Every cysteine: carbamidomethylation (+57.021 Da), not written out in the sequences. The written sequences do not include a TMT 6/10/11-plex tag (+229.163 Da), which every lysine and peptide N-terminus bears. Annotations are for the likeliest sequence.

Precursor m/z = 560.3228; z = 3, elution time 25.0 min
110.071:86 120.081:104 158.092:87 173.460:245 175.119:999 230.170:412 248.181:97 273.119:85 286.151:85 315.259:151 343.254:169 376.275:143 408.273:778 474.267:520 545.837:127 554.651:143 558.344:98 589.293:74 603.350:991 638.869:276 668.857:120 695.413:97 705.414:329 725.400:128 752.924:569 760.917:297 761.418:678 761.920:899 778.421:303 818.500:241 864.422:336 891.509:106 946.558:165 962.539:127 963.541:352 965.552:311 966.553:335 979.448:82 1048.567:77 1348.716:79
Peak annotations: imm(F) at 120.08, y1-NH3 at 158.09, y1 at 175.12, whole tag at 230.17, y2-NH3 at 273.12, a1 at 315.26, b1 at 343.25, b3^2 at 408.27, y4 at 474.27, b5^2 at 545.84, precursor-NH3^3 at 554.65, y5 at 589.29, b6^2 at 603.35, b7^2 at 638.87, y9^2 at 668.86, b8^2 at 695.41, b9^2 at 752.92, y7 at 864.42, y8 at 979.45
Plausible peptides: {"LKDFQDALDR": "99%"}
Modified residues: only the fixed ones; Molecular formula: C69[13C]8H125N17[15N]2O22; Explained intensity: 54%; Bonds covered: 8 of 9; Protein: Sperm flagellar protein 2 (SPEF2, Q9C093); Neutral mass: 1677.947 Da; Order taken from the database: F4-Q5
Looks chimeric with: IGASFLQR, 2+, precursor 560.84. Ions: b4 at 558.34, b5 at 705.41, y7 at 778.42, b6 at 818.50, b7 at 946.56

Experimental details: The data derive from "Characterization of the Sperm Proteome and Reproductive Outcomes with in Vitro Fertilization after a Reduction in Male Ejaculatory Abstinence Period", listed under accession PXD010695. Sampled organism(s): Homo sapiens. Recorded for this sample: material: sperm from semen; clinical group: normal. The digestion used trypsin. Tandem mass spectra were obtained on Orbitrap Fusion by means of HCD fragmentation.